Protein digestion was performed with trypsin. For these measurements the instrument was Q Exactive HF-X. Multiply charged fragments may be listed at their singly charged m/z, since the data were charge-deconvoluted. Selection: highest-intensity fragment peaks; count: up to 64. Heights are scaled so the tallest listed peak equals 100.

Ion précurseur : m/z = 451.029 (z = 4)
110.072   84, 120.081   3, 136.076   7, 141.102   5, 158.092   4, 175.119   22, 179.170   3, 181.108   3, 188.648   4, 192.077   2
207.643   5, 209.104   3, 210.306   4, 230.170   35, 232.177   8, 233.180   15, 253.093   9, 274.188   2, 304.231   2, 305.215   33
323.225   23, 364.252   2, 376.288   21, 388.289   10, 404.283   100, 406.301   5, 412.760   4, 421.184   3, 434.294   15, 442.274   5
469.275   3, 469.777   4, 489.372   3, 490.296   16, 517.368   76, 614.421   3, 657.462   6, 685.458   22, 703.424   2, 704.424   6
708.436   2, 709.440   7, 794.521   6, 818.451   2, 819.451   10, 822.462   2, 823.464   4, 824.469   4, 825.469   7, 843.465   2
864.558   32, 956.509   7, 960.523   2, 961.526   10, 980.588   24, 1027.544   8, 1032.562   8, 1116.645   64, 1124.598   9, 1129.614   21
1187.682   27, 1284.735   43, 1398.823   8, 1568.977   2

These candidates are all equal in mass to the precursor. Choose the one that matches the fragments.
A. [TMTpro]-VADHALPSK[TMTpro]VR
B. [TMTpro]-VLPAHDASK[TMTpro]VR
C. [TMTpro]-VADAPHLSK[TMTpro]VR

B fits best. Matched ions (b and y): 3 for A, 12 for B and 3 for C.

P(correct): 99%
Labelled peaks: 175.119 is y1 | 274.188 is y2 | 864.558 is y5 | 490.296 is y6^2 | 1116.645 is y7 | 1187.682 is y8 | 1284.735 is y9 | 404.283 is b1 | 517.368 is b2 | 614.421 is b3 | 685.458 is b4 | 469.275 is b6^2 | 158.092 is y1-17 | 376.288 is a1 | 489.372 is a2 | 657.462 is a4 | 181.108 is internal AH-28 | 209.104 is internal AH | 253.093 is internal HD | 421.184 is internal PAHD | 110.072 is Imm-H | 305.215 is whole tag